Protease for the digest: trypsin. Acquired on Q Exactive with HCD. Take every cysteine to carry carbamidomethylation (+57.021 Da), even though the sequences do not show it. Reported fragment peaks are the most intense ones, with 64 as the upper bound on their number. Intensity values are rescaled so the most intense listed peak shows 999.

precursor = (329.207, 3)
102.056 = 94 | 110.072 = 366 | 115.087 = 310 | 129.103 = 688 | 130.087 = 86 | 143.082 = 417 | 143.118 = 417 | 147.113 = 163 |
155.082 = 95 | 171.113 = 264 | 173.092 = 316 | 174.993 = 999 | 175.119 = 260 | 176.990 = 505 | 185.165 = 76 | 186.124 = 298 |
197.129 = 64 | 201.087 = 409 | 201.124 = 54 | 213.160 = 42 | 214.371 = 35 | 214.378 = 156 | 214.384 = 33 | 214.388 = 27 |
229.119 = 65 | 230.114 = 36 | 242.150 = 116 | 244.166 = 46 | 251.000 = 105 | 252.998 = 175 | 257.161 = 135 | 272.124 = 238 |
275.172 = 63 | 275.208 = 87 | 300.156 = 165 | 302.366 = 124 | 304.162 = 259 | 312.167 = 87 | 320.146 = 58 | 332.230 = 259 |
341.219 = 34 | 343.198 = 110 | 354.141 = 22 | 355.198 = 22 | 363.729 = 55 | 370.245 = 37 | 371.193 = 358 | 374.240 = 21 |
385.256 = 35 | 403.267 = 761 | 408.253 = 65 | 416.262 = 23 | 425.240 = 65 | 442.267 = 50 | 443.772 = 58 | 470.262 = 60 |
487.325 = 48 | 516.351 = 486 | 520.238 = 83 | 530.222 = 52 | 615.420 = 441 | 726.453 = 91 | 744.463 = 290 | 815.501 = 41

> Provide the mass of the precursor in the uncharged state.
984.599 Da, the result of (m/z minus 1.00728) times 3.

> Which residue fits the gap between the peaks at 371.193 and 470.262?
The gap amounts to 99.069; the matching residue is valine (V) at residue mass 99.068.

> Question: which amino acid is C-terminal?
Residue: lysine (K).

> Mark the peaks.
102.056 -> imm. E, 129.103 -> y1-18, 130.087 -> y1-17, 143.118 -> a2, 147.113 -> y1, 171.113 -> b2, 242.150 -> b3, 257.161 -> internal AGK, 272.124 -> internal AAE, 275.208 -> y2, 300.156 -> internal AEV, 332.230 -> y3, 341.219 -> internal VIAG, 343.198 -> a4, 363.729 -> y7-18^2, 370.245 -> internal IAGK, 371.193 -> b4, 385.256 -> y4-18, 403.267 -> y4, 408.253 -> y8^2, 442.267 -> a5, 443.772 -> y9^2, 470.262 -> b5, 516.351 -> y5, 615.420 -> y6, 726.453 -> y7-18, 744.463 -> y7, 815.501 -> y8

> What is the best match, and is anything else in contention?
VAAEVIAGKK, 99%

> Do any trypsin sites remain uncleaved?
1 (after K9).